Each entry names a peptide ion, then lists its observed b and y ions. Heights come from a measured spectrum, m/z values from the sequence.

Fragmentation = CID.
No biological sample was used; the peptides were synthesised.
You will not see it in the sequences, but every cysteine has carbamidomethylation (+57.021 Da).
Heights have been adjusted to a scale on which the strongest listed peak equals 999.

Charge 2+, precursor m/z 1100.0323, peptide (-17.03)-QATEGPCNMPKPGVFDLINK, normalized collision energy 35
374.2398 50 = y3
470.1881 80 = b5
487.3239 220 = y4
565.8320 20 = y10++
567.2409 30 = b6
602.3508 80 = y5
614.3585 20 = y11++
647.7814 10 = b12++
725.8263 10 = b14++
727.2715 50 = b7
736.9001 30 = y13++
749.4192 130 = y6
799.3605 10 = b15++
816.9155 20 = y14++
841.3145 70 = b8
848.4876 60 = y7
856.8740 120 = b16++
865.4418 140 = y15++
893.9526 949 = y16++
905.5091 60 = y8
913.4160 30 = b17++
958.4739 100 = y17++
969.9581 40 = b18++
972.3550 839 = b9
1002.5618 929 = y9
1008.9977 130 = y18++
1026.9795 40 = b19++
1044.5162 20 = y19++
1069.4077 210 = b10
1130.6569 50 = y10
1197.5027 30 = b11
1227.7096 999 = y11
1294.5554 20 = b12
1358.7501 220 = y12
1450.6454 30 = b14
1472.7930 90 = y13
1597.7137 30 = b15
1632.8236 20 = y14
1712.7407 350 = b16
1729.8765 20 = y15
1786.8978 10 = y16
1825.8248 60 = b17
1938.9088 140 = b18

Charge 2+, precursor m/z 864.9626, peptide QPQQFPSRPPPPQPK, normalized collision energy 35
743.3835 500 = b13++
752.4070 833 = y13++
760.4352 666 = y7
791.9099 666 = b14++
800.9333 833 = y14++
969.4901 166 = b8
1100.6211 999 = y10
1247.6896 166 = y11

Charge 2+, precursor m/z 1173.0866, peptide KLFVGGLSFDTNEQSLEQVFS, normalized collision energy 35
480.2453 30 = y4
488.3231 80 = b4
545.3446 30 = b5
602.3661 20 = b6
609.2878 30 = y5
704.8590 30 = b13++
715.4501 140 = b7
722.3719 10 = y6
802.4822 80 = b8
809.4039 40 = y7
812.4043 20 = b15++
868.9464 40 = b16++
933.4677 90 = b17++
937.4625 70 = y8
949.5505 110 = b9
997.4969 310 = b18++
1047.0311 999 = b19++
1064.5775 160 = b10
1066.5051 40 = y9
1120.5653 500 = b20++
1279.6681 80 = b12
1281.5957 50 = y11
1396.6227 30 = y12
1408.7107 110 = b13
1536.7693 140 = b14
1543.6910 40 = y13
1623.8013 50 = b15
1630.7231 50 = y14
1736.8854 140 = b16
1800.8286 20 = y16
1857.8501 40 = y17
1865.9280 100 = b17
1956.9186 20 = y18
1993.9866 20 = b18

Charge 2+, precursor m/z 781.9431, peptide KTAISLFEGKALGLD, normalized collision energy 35
230.1499 20 = b2
247.1288 20 = y2
301.1870 20 = b3
304.1503 20 = y3
337.1976 10 = y7++
414.2711 190 = b4
417.2344 70 = y4
488.2715 60 = y5
501.3031 90 = b5
538.3110 50 = b10++
573.8295 80 = b11++
575.3112 20 = y11++
614.3872 350 = b6
616.3665 190 = y6
630.3715 420 = b12++
631.8531 40 = y12++
658.8823 150 = b13++
667.3718 20 = y13++
673.3879 410 = y7
715.4243 999 = b14++
761.4556 350 = b7
802.4305 220 = y8
890.4982 460 = b8
947.5197 120 = b9
949.4989 569 = y9
1062.5830 220 = y10
1075.6146 290 = b10
1146.6517 200 = b11
1149.6150 559 = y11
1259.7358 160 = b12
1262.6991 90 = y12
1316.7573 40 = b13
1333.7362 150 = y13
1434.7838 150 = y14